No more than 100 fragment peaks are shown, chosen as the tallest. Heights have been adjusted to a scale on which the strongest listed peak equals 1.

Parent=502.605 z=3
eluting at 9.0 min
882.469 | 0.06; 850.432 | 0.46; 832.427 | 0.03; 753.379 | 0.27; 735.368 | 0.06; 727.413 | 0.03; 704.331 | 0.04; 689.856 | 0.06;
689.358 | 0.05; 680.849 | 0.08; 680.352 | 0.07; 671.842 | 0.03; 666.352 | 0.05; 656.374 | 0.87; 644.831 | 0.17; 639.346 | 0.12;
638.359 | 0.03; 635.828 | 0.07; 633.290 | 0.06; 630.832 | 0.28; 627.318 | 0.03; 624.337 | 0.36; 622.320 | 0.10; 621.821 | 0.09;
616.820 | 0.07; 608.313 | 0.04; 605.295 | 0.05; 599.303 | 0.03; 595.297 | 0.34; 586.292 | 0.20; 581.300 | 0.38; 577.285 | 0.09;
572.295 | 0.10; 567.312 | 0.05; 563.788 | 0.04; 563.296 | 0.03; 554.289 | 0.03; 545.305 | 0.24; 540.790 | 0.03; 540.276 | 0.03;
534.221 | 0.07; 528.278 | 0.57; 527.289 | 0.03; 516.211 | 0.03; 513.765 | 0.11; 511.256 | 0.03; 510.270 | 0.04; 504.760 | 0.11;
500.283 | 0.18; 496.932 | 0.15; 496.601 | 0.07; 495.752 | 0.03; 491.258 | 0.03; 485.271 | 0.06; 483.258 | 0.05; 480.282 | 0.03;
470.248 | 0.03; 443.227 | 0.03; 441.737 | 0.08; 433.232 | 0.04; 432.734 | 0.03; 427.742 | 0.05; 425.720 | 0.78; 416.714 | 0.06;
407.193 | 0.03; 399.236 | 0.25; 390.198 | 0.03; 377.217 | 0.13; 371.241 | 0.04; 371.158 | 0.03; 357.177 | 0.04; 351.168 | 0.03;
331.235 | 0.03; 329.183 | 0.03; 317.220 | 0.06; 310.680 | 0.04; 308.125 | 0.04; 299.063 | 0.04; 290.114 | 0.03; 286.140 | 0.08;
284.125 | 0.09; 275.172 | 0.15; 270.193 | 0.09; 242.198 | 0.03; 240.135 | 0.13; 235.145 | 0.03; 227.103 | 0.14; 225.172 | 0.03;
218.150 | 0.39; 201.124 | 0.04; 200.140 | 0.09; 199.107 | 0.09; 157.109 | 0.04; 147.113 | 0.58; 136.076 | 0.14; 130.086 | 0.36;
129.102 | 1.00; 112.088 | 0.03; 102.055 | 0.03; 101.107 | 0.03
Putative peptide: RIEEKPEGSYVAK - 99%
Modified residues: none | Matched intensity: 77% | Backbone bonds with an ion: 11 of 12 | Precursor neutral mass: 1504.793 Da
Ions assigned: immonium K 101.107 | immonium E 102.055 | immonium R-NH3 112.088 | y1-H2O 129.102 | y1-NH3 130.086 | immonium Y 136.076 | y1 147.113 | internal PE-CO 199.107 | y2-H2O 200.140 | y2-NH3 201.124 | y2 218.150 | internal PE 227.103 | a2 242.198 | b2 270.193 | internal PEG 284.125 | internal GSY-H2O 290.114 | internal GSY 308.125 | y3 317.220 | internal PEGS 371.158 | a3 371.241 | b6 2+ 377.217 | b3 399.236 | internal GSYV 407.193 | y8-H2O 2+ 416.714 | y8 2+ 425.720 | b7-H2O 2+ 432.734 | b7 2+ 441.737 | b8 2+ 470.248 | y4 480.282 | precursor-H2O 3+ 496.601 | precursor-NH3 3+ 496.932 | a4 500.283 | b9-H2O 2+ 504.760 | b4-H2O 510.270 | b4-NH3 511.256 | b9 2+ 513.765 | b4 528.278 | internal PEGSY 534.221 | y10 2+ 554.289 | y5 567.312 | b10-H2O 2+ 586.292 | b10 2+ 595.297 | y6 624.337 | internal PEGSYV 633.290 | b11-H2O 2+ 635.828 | b5-H2O 638.359 | b5-NH3 639.346 | b11 2+ 644.831 | b5 656.374 | y12-H2O 2+ 666.352 | b12-NH3 2+ 671.842 | b12 2+ 680.352 | b12 2+ isotope 680.849 | y7-H2O 735.368 | y7 753.379 | y8-H2O 832.427 | y8 850.432 | b7 882.469

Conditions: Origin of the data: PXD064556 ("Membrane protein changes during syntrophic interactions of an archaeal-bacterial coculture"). The study covers Nitratidesulfovibrio vulgaris str. Hildenborough and Methanococcus maripaludis S2. Sample conditions: treatment: monoculture; material: whole cells; medium: CCMA medium, anaerobic, 37 °C; time: stationary phase. Protease: trypsin. The spectra come from Orbitrap Exploris 480, and fragmentation was by HCD.